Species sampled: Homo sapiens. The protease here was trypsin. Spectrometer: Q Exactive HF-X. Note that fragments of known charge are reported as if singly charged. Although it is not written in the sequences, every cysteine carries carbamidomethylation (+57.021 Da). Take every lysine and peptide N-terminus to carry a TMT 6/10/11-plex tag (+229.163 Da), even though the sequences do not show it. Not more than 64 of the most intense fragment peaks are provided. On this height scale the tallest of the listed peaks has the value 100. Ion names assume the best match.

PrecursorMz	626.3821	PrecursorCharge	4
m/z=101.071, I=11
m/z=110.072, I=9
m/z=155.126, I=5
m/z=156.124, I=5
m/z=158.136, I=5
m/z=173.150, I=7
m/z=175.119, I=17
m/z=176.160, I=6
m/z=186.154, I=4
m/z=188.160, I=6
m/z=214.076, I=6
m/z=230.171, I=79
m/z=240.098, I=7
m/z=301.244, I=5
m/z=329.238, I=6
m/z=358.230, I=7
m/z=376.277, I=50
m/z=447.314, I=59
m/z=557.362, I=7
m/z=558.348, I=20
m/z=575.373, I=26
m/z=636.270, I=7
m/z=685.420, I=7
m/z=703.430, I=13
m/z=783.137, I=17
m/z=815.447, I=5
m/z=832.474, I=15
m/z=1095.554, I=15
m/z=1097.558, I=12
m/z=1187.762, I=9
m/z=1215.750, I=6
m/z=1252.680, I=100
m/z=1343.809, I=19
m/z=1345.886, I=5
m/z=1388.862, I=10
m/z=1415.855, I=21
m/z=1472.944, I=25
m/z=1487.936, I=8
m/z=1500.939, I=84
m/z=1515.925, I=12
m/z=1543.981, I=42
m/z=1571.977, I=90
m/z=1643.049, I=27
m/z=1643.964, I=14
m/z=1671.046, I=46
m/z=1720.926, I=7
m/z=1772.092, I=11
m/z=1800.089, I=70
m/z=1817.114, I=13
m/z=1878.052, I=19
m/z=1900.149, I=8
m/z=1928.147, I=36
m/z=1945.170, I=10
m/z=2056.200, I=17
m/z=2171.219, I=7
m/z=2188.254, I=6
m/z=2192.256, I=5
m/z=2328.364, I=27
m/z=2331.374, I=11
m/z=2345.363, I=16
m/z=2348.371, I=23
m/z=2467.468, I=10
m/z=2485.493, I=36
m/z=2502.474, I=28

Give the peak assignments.
y1 = 376.277 | y2 = 447.314 | y3 = 575.373 | y4 = 703.430 | y5 = 832.474 | b1 = 329.238 | b7 = 1500.939 | b8 = 1571.977 | b9 = 1671.046 | b10 = 1800.089 | b11 = 1928.147 | b12 = 2056.200 | y3-H2O = 557.362 | y3-NH3 = 558.348 | y4-H2O = 685.420 | y5-NH3 = 815.447 | a1 = 301.244 | a7 = 1472.944 | a8 = 1543.981 | a9 = 1643.049 | a10 = 1772.092 | a11 = 1900.149 | imm. Q = 101.071 | intact tag = 230.171

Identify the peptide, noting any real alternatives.
VEKEKAQAVEQQAK (firm, 99%)

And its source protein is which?
Nucleosome-remodeling factor subunit BPTF (BPTF, Q12830), residues 2030 to 2043.

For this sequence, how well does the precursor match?
The calculated m/z is 626.3820, so the error is +0.2 ppm.

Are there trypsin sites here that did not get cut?
Missed after K3 and K5; count 2.

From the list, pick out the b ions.
b1, b7, b8, b9, b10, b11 and b12.